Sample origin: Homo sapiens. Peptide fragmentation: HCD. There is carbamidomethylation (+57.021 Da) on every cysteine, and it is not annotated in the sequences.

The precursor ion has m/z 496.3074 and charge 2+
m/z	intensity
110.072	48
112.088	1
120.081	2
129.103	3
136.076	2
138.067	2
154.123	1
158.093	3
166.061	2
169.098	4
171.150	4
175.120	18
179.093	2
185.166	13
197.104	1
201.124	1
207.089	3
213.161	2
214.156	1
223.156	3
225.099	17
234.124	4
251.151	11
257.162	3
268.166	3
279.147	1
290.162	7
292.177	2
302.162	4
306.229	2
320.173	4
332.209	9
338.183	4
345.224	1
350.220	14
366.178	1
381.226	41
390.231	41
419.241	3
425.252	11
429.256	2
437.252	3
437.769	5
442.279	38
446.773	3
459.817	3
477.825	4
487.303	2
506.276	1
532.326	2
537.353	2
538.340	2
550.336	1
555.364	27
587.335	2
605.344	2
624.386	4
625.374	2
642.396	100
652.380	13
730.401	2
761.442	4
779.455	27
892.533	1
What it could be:
#1 VLHSLPAVR - firm, 99%
Calculated monoisotopic mass: 990.5974 Da | Matched intensity: 87% | Backbone bonds with an ion: 7 of 8 | Measured neutral mass: 990.600 Da | Residues the ladder does not order: A7-V8
Fragment ions: 110.072 -> imm H, 112.088 -> imm R-NH3, 158.093 -> y(1)-NH3+, 169.098 -> int(PA), 175.120 -> y(1)+, 185.166 -> a(2)+, 197.104 -> int(HS-CO), 201.124 -> int(SL), 207.089 -> int(HS-H2O), 213.161 -> b(2)+, 223.156 -> int(LH-CO), 225.099 -> int(HS), 251.151 -> int(LH), 257.162 -> y(2)-NH3+, 268.166 -> int(PAV), 320.173 -> int(LHS-H2O), 332.209 -> b(3)-H2O+, 338.183 -> int(LHS), 345.224 -> y(3)+, 350.220 -> b(3)+, 381.226 -> y(7)-H2O++, 390.231 -> y(7)++, 419.241 -> b(4)-H2O+, 425.252 -> y(4)-NH3+, 437.252 -> b(4)+, 437.769 -> y(8)-H2O++, 442.279 -> y(4)+, 446.773 -> y(8)++, 487.303 -> precursor-H2O++, 532.326 -> b(5)-H2O+, 538.340 -> y(5)-NH3+, 550.336 -> b(5)+, 555.364 -> y(5)+, 624.386 -> y(6)-H2O+, 625.374 -> y(6)-NH3+, 642.396 -> y(6)+, 761.442 -> y(7)-H2O+, 779.455 -> y(7)+, 892.533 -> y(8)+